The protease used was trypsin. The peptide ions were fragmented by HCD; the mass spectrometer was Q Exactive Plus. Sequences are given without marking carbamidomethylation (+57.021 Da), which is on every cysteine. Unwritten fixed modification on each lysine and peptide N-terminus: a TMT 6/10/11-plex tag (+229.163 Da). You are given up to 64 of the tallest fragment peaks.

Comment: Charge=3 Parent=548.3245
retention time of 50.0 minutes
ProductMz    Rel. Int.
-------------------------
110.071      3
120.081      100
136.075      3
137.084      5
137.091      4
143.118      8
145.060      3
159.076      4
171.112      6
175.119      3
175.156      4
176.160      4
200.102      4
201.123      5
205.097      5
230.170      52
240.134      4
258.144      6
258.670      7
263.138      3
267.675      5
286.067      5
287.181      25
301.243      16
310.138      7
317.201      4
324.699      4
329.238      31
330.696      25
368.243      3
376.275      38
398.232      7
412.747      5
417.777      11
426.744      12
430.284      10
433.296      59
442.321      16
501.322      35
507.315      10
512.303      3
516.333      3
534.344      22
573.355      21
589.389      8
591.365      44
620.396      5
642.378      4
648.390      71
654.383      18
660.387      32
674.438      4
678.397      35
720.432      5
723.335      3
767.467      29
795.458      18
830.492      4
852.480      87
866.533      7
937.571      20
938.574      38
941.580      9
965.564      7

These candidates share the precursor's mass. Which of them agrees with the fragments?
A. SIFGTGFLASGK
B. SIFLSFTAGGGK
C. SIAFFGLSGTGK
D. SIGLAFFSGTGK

Best fit: C

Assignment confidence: firm, 99%
Assigned peaks:
imm. F	120.081
internal GL-CO	143.118
internal SG	145.060
internal GT	159.076
internal GL	171.112
internal LS	201.123
internal FG	205.097
tag ion	230.170
internal GLS-H2O	240.134
internal GLS	258.144
y3-H2O++	258.670
y3++	267.675
y4-H2O++	287.181
b1	317.201
y5-H2O++	330.696
y1	376.275
b2	430.284
y2	433.296
b3	501.322
y3-H2O	516.333
y3	534.344
y4-H2O	573.355
y4	591.365
a4	620.396
b4	648.390
y5-H2O	660.387
y5	678.397
a5	767.467
b5	795.458
y7-H2O	830.492
b6	852.480
a7	937.571
b7	965.564